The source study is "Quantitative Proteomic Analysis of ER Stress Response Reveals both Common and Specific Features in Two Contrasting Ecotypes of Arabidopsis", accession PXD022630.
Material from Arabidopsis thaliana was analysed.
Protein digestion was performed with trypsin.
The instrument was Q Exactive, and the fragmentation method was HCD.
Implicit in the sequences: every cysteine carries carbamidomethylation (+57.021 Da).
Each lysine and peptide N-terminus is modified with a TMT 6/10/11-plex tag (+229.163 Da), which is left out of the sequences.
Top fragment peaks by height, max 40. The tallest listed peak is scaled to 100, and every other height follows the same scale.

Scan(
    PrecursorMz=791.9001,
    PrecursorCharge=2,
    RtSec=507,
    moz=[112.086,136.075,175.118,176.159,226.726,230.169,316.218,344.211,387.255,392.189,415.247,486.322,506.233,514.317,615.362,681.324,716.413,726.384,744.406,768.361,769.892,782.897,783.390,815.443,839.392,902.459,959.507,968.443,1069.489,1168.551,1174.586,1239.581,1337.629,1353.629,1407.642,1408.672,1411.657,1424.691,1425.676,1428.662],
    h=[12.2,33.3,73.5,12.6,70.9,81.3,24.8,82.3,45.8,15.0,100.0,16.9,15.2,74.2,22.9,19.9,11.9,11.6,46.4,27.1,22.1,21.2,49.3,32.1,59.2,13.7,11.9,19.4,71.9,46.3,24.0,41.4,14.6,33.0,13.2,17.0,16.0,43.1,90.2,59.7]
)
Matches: {"NAVTEASGTGGYAR": "99%"}
Modified residues: only the fixed ones | Calculated monoisotopic mass: 1581.7950 Da | Matched intensity: 76% | Bond coverage: 11 of 13 | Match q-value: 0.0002 | Measured neutral mass: 1581.786 Da | Order taken from the database: T9-G11
Peak annotations: {"immonium R-NH3": 112.086, "immonium Y": 136.075, "y1": 175.118, "whole tag": 230.169, "a1": 316.218, "b1": 344.211, "a2": 387.255, "y3-NH3": 392.189, "b2": 415.247, "a3": 486.322, "y5-NH3": 506.233, "b3": 514.317, "b4": 615.362, "y7": 681.324, "a5": 716.413, "b5-H2O": 726.384, "b5": 744.406, "y8": 768.361, "precursor-H2O^2": 782.897, "precursor-NH3^2": 783.390, "b6": 815.443, "y9": 839.392, "b7": 902.459, "b8": 959.507, "y10": 968.443, "y11": 1069.489, "y12": 1168.551, "b11": 1174.586, "y13": 1239.581, "b12": 1337.629, "b13": 1408.672}